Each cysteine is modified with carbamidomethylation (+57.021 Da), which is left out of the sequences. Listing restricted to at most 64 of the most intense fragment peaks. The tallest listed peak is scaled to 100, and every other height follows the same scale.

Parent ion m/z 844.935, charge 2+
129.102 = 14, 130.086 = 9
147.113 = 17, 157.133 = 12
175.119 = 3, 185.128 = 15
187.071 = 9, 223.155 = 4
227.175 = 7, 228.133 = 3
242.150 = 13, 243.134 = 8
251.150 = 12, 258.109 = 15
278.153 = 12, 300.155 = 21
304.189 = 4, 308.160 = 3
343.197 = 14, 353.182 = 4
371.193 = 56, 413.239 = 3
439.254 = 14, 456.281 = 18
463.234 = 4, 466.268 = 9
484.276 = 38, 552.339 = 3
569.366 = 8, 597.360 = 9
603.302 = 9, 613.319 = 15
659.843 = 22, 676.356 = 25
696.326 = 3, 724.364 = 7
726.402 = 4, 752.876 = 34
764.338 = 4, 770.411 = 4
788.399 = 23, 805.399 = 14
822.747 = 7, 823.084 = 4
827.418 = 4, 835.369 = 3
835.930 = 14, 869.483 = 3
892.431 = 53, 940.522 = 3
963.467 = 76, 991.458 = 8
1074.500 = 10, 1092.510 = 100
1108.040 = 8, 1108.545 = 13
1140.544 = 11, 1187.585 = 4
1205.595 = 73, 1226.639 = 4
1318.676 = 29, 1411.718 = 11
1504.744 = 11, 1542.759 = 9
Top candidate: LAGELLEASEGRGGAMK
Reliability: very high, 99%
Not ruled out: none
Modified residues: none
Monoisotopic mass: 1687.8563 Da
Bond coverage: 13 of 16
Protein: Small ribosomal subunit protein uS7 (rpsG, Q0K610)
Taxon: Cupriavidus necator
Neutral mass: 1687.855 Da
Fragment ions:
| m/z | ion |
|---|---|
| 1092.510 | y11 |
| 963.467 | y10 |
| 1205.595 | y12 |
| 371.193 | b4 |
| 892.431 | y9 |
| 484.276 | b5 |
| 752.876 | y15^2+ |
| 1318.676 | y13 |
| 676.356 | y7 |
| 788.399 | y16^2+ |
| 659.843 | y13^2+ |
| 300.155 | int GEL |
| 456.281 | a5 |
| 147.113 | y1 |
| 258.109 | int AGE |
| 185.128 | b2 |
| 805.399 | y8 |
| 835.930 | parent-H2O^2+ |
| 343.197 | a4 |
| 129.102 | y1-H2O |
| 242.150 | b3 |
| 157.133 | a2 |
| 278.153 | y2 |
| 1504.744 | y15 |
| 1411.718 | b15 |
| 1074.500 | y11-H2O |
| 597.360 | b6 |
| 1542.759 | b16 |
| 130.086 | y1-NH3 |
| 603.302 | y12^2+ |
| 187.071 | int GE |
| 466.268 | b5-H2O |
| 569.366 | a6 |
| 243.134 | int EL |
| 227.175 | int LL |
| 724.364 | y14^2+ |
| 353.182 | b4-H2O |
| 726.402 | b7 |
| 463.234 | y5 |
| 1226.639 | b12 |
| 1187.585 | y12-H2O |
| 413.239 | int GELL |

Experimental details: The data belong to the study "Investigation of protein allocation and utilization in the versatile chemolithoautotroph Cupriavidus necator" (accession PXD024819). Taxon: Cupriavidus necator H16. Digestion protease: trypsin. Instrument: Q Exactive HF; fragmentation: HCD.